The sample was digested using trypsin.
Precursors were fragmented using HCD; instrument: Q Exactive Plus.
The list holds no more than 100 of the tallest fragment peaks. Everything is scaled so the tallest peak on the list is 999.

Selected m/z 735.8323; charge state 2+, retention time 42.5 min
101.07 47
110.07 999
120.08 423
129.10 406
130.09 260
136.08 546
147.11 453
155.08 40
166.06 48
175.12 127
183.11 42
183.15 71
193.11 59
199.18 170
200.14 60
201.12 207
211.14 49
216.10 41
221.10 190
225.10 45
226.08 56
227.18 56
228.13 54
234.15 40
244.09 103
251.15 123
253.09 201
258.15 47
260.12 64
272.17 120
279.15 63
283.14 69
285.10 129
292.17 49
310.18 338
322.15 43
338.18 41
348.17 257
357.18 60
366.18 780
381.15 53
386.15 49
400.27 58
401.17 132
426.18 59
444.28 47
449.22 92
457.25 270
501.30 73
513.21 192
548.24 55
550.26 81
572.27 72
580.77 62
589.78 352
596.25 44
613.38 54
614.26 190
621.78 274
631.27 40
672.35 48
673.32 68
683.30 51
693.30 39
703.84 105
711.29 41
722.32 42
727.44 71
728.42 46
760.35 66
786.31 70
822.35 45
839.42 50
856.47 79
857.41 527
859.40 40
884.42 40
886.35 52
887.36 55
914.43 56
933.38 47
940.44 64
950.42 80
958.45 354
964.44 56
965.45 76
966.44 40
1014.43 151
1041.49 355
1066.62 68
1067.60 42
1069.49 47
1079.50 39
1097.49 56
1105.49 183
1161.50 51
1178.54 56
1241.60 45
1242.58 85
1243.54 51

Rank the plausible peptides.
{"DIHM(ox)TPSTDFYK": "99%"}

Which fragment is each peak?
Imm-H 110.07
b3 366.18
Imm-Y 136.08
y7 857.41
y1 147.11
Imm-F 120.08
y1-18 129.10
y9-64 1041.49
y8 958.45
y10-64^2+ 589.78
y2 310.18
y10^2+ 621.78
y3 457.25
y1-17 130.09
b3-18 348.17
a2 201.12
b4 513.21
b5 614.26
y9 1105.49
b9 1014.43
internal-PSTD 401.17
internal-HM(ox) 285.10
internal-IH 251.15
precursor-64^2+ 703.84
b4-64 449.22
b5-64 550.26
b9-64 950.42
y4 572.27
y5 673.32
y6 760.35
y8-18 940.44
b10-64 1097.49
y10-64 1178.54
internal-PSTDF 548.24
b10 1161.50
internal-HM(ox)T 386.15
y2-18 292.17
b5-18 596.25
a3 338.18
b6-18 693.30

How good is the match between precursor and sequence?
We calculate m/z 735.8321, so the error is +0.2 ppm.

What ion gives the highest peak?
That's Imm-H at m/z 110.07, in other words the immonium ion of histidine.

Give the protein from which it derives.
Protein transport protein Sec24A (SEC24A, O95486), residues 663 to 674.

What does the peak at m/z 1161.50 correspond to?
At m/z 1161.50: b10, corresponding to the first 10 residues (DIHMTPSTDF), charge 1+.